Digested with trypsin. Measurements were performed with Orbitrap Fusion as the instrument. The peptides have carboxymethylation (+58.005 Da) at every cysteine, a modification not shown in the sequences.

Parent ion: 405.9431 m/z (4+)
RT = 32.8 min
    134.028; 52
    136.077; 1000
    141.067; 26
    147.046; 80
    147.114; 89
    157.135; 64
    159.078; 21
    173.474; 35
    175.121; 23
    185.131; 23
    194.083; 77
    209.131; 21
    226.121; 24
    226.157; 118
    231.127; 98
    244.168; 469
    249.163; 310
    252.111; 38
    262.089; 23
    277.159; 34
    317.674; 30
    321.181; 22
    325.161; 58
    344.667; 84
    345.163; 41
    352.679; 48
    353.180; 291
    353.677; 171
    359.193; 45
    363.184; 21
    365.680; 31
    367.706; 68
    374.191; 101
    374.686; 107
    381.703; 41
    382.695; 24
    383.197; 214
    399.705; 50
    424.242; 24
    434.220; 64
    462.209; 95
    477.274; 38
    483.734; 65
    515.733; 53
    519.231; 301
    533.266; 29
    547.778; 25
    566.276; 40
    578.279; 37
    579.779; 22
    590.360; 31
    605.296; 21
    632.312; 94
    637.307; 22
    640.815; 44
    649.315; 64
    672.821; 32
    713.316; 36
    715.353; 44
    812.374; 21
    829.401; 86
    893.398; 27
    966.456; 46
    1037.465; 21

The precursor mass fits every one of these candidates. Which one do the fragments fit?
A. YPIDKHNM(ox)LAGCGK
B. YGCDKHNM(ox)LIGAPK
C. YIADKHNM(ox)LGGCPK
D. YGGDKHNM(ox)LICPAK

Candidate C, YIADKHNM(ox)LGGCPK.

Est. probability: 99%
Ion assignments:
y1 147.114
y2 244.168
y4 462.209
y5 519.231
y6 632.312
y8 893.398
y9 2+ 515.733
y10 2+ 579.779
y12 2+ 672.821
b2 277.159
y2-H2O 226.157
y7-CH4SO 715.353
y8-CH4SO 829.401
y9-CH4SO 966.456
y9-CH4SO 2+ 483.734
y10-CH4SO 2+ 547.778
y12-CH4SO 2+ 640.815
a2 249.163
int(IA-CO) 157.135
int(IA) 185.131
int(HN) 252.111
int(NM(ox)) 262.089
immonium Y 136.077